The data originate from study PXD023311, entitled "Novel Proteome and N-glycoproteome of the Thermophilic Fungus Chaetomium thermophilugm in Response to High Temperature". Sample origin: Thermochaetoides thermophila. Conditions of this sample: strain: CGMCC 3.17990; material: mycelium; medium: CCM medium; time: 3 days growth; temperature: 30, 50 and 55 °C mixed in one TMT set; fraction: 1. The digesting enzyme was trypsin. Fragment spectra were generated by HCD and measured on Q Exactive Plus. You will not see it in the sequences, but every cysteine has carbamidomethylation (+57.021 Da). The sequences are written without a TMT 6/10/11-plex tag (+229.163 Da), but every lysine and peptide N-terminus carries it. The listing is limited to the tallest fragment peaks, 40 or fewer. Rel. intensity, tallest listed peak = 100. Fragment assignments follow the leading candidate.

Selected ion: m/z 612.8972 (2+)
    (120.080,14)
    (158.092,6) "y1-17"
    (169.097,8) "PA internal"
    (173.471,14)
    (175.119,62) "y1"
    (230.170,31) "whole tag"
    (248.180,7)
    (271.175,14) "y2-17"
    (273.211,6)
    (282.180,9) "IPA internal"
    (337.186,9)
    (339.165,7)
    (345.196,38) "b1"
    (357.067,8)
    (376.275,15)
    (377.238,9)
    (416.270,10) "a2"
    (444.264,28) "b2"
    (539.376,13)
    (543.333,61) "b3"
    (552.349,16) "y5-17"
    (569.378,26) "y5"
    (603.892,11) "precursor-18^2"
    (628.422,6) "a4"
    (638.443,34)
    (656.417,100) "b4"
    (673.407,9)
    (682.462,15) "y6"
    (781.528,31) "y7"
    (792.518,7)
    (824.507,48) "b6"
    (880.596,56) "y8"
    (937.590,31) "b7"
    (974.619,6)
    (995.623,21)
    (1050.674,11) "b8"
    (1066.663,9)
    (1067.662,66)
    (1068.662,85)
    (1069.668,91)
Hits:
1) DVVIPALLR (prob. 0.99)
Elemental formula: C54[13C]4H102N13[15N]O14 | Theoretical neutral mass: 1223.7804 Da | Precursor mass error: -0.5 ppm | Share of listed intensity explained: 59% | Bond coverage: 7 of 8 | Protein's organism: Chaetomium thermophilum | Stretches of unproven order: P5-A6